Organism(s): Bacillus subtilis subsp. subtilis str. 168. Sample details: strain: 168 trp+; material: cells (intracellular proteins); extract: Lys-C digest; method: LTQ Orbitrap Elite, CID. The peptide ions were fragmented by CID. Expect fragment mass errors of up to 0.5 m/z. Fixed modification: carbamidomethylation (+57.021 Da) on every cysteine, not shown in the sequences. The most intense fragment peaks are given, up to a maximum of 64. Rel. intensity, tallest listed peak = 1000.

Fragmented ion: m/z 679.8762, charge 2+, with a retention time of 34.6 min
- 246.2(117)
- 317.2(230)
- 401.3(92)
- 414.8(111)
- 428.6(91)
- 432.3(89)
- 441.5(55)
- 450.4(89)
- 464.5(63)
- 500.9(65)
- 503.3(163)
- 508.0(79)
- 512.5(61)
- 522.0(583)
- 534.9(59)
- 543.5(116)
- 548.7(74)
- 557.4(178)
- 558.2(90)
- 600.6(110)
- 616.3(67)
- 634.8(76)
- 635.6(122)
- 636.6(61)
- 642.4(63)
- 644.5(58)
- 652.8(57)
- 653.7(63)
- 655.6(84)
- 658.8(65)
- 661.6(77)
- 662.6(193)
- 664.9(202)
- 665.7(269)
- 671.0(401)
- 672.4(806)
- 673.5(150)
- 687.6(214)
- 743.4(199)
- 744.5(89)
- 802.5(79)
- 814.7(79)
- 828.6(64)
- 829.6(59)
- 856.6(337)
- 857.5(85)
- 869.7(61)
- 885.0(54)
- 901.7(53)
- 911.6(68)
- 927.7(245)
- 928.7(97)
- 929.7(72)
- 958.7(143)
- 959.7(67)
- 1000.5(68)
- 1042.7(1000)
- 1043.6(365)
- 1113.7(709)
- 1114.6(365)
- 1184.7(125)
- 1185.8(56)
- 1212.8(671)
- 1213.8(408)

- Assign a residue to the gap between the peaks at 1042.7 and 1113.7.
  Between the peaks lies a gap of 71.0, matching alanine (A), for which the residue mass is 71.0.

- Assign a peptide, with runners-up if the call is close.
  MLRGVDALADAVK (prob. 0.99)

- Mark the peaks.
  246.2: y2, 317.2: y3, 432.3: y4, 503.3: y5, 687.6: y7, 802.5: y8, 901.7: y9, 958.7: y10, 558.2: y11++, 401.3: b3, 557.4: b5, 672.4: b6, 743.4: b7, 856.6: b8, 927.7: b9, 1042.7: b10, 522.0: b10++, 1113.7: b11, 1212.8: b12, 644.5: a6, 828.6: a8, 671.0: precursor-H2O++, 673.5: b6 isotope, 744.5: b7 isotope, 857.5: b8 isotope, 928.7: b9 isotope, 959.7: y10 isotope, 1043.6: b10 isotope, 1213.8: b12 isotope

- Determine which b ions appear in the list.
  b3, b5, b6, b7, b8, b9, b10, b11 and b12.